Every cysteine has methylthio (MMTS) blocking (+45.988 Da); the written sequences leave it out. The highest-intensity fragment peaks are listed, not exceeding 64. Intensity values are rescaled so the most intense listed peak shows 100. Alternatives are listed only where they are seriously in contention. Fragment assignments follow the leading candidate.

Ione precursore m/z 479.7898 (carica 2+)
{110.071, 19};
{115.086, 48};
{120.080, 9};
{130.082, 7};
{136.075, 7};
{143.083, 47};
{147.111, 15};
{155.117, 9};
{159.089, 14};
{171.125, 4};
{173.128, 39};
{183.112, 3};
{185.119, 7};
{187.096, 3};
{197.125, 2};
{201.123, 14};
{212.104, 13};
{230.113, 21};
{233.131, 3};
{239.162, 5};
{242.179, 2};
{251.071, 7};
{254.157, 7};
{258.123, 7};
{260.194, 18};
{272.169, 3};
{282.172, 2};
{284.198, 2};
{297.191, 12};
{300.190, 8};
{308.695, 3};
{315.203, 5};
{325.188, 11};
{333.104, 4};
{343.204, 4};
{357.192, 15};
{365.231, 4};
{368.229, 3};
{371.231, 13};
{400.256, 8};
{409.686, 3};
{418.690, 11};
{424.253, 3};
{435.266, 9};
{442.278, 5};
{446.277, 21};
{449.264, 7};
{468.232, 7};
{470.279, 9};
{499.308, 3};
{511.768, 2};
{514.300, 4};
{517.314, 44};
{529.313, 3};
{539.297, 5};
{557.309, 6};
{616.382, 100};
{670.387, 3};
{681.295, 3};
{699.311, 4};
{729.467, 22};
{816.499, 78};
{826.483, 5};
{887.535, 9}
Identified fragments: 147.111 y_1, 260.194 y_2, 446.277 y_3, 517.314 y_4, 616.382 y_5, 308.695 y_5++, 729.467 y_6, 816.499 y_7, 887.535 y_8, 143.083 b_2, 230.113 b_3, 435.266 y_8-H2O++, 212.104 b_3-H2O, 325.188 b_4-H2O, 424.253 b_5-H2O, 115.086 a_2, 173.128 int(SI-CO), 183.112 int(SI-H2O), 201.123 int(SI), 258.123 int(AW), 284.198 int(IVA), 300.190 int(SIV), 357.192 int(VAW), 371.231 int(ASIV), 470.279 int(IVAW)
Potential peptides:
#1 AASIVAWLK - 99%
Theoretical neutral mass: 957.5648 Da; Precursor error: +0.3 ppm; Explained intensity: 72%; Backbone bonds with an ion: 8 of 8; Precursor neutral mass: 957.565 Da; Specificity: one end was not made by the enzyme; Stretches of unproven order: none

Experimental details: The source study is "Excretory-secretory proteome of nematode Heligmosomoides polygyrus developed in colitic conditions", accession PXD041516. The sample comes from Heligmosomoides polygyrus bakeri. Sample conditions: material: excretory-secretory products; time: L4 stage (6 days post infection). Proteolysis: trypsin. Recorded on LTQ Orbitrap Elite.